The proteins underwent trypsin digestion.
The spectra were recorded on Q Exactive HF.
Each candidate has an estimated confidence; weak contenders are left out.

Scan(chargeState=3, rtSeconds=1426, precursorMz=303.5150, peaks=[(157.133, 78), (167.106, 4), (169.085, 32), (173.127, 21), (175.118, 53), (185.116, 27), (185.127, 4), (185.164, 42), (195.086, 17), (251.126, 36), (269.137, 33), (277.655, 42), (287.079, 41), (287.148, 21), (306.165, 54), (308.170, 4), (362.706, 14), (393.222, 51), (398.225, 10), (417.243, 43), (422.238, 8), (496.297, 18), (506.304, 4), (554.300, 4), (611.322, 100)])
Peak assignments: y1 = 175.12, y3 = 417.24, y4 = 554.30, y4^2 = 277.66, y5 = 611.32, y5^2 = 306.17, y6^2 = 362.71, y7^2 = 398.23, b2 = 185.13, a2 = 157.13, internal-GH = 195.09, internal-IGH = 308.17
Peptide candidates:
1. IAIGHIQ[Deamidated]R	very likely, 95%
Mods: deamidation on Q7
Calculated monoisotopic mass: 907.5240 Da
Precursor error: -0.9 ppm
Share of listed intensity explained: 56%
Cleavages seen: 6 of 7
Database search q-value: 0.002
Precursor neutral mass: 907.523 Da